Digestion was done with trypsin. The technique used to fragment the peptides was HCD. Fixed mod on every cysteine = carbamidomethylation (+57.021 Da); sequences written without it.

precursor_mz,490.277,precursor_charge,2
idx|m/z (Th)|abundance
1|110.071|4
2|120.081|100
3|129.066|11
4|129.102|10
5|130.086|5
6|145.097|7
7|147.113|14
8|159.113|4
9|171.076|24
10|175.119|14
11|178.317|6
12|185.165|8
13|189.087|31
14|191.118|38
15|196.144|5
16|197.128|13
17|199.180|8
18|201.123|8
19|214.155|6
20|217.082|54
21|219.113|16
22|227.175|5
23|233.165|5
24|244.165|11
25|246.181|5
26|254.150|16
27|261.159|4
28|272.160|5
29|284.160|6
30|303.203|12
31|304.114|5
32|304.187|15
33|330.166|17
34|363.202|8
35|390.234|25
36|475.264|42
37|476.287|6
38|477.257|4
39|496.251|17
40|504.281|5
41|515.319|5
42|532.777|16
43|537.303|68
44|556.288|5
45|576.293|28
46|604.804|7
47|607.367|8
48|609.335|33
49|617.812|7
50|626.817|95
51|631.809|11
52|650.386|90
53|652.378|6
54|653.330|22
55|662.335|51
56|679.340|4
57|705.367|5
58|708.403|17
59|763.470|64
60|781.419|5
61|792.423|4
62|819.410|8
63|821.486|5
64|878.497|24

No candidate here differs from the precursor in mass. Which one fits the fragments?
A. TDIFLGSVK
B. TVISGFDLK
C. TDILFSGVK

TDILFSGVK, candidate C. Match counts for b and y ions: 8 for A, 3 for B and 10 for C.

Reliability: near certain, 99%
Marked peaks: F immonium (120.08), y1-H2O+ (129.10), y1-NH3+ (130.09), y1+ (147.11), a2+ (189.09), int IL-CO (199.18), b2+ (217.08), int IL (227.18), int LF-CO (233.17), y2+ (246.18), int LF (261.16), y3+ (303.20), b3+ (330.17), y4+ (390.23), y5+ (537.30), y6+ (650.39), y7+ (763.47), y8+ (878.50)